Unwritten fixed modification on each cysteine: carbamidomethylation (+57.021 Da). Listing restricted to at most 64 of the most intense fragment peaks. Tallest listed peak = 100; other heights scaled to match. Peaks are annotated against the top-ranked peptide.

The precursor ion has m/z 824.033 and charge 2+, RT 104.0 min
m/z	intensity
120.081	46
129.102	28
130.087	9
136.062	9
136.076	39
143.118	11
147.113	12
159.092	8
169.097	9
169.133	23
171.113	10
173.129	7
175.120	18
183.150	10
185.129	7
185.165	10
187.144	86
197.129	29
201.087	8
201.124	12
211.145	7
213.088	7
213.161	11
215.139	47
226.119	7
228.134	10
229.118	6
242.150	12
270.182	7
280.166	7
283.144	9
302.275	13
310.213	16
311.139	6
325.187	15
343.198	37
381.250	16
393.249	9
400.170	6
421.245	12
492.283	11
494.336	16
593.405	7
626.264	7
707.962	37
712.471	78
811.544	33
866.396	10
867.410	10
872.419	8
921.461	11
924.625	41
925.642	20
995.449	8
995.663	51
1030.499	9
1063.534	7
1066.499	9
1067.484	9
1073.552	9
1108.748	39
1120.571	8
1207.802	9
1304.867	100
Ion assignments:
  175.120 y1
  712.471 y6
  811.544 y7
  924.625 y8
  995.663 y9
  1108.748 y10
  1304.867 y12
  215.139 b2
  343.198 b3
  707.962 y13-H2O^2+
  197.129 b2-H2O
  325.187 b3-H2O
  187.144 a2
  183.150 internal PI-CO
  185.129 internal LA
  185.165 internal VL-CO
  211.145 internal PI
  213.161 internal VL
  226.119 internal QP
  242.150 internal IQ
  310.213 internal PVL
  381.250 internal PVLA
  494.336 internal PVLAL
  593.405 internal PVLALV
Top candidate: TIQPVLALVPIITLR
How sure: 0.99
Mods: none; Elemental formula: C78H139N19O19; Bond coverage: 8 of 14; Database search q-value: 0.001; Protein: Uncharacterized protein (Esi_0368_0009, D8LLI5)

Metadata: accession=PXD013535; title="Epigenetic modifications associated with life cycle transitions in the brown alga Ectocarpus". The biological source of the sample is Ectocarpus siliculosus. Recorded for this sample: strain: Ec32; material: histones from isolated nuclei; extract: acid-extracted histones, SDS-PAGE gel band, protease digest. Digestion of the proteins employed trypsin. Instrument used: Q Exactive HF-X. Fragmentation used: HCD.